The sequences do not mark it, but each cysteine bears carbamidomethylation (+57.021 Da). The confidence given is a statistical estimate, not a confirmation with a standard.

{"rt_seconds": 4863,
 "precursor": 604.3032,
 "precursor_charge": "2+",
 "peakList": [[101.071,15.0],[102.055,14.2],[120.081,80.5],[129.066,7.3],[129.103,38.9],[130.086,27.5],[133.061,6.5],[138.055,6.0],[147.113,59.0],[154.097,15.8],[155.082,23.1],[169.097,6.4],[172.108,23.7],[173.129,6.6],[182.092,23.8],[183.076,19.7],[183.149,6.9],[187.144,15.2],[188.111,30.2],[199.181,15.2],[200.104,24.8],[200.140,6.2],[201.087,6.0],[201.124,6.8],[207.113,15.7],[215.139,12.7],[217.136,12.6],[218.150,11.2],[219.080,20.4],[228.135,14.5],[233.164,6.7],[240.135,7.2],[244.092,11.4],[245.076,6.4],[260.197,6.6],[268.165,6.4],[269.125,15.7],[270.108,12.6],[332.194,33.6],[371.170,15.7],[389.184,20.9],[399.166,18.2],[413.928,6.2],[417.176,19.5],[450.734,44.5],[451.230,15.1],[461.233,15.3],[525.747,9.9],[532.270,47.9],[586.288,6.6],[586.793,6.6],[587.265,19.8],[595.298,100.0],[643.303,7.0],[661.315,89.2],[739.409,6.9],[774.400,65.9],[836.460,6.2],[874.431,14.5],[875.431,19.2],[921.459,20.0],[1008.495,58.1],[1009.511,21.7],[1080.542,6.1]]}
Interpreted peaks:
* 147.113 = y1
* 218.150 = y2
* 332.194 = y4
* 461.233 = y5
* 532.270 = y6
* 661.315 = y7
* 774.400 = y8
* 921.459 = y9
* 1008.495 = y10
* 200.104 = b2
* 129.103 = y1-H2O
* 130.086 = y1-NH3
* 200.140 = y2-H2O
* 201.124 = y2-NH3
* 643.303 = y7-H2O
* 182.092 = b2-H2O
* 183.076 = b2-NH3
* 269.125 = b3-H2O
* 270.108 = b3-NH3
* 417.176 = b4-NH3
* 101.071 = a1
* 172.108 = a2
* 595.298 = p-H2O++
* 129.066 = int. GA
* 201.087 = int. EA
* 244.092 = int. EGG
* 102.055 = Imm-E
* 120.081 = Imm-F
Ranking: {"QASFLEAEGGAK": "near certain, 99%"}
Formula: C52H82N14O19
Precursor mass error: +3.1 ppm
Taxon: Homo sapiens
Precursor neutral mass: 1206.592 Da
Order not fixed by the main ion series: Q1-A2

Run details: The sample was prepared from Homo sapiens. Proteins were cut into peptides with trypsin. The method of fragmentation was HCD.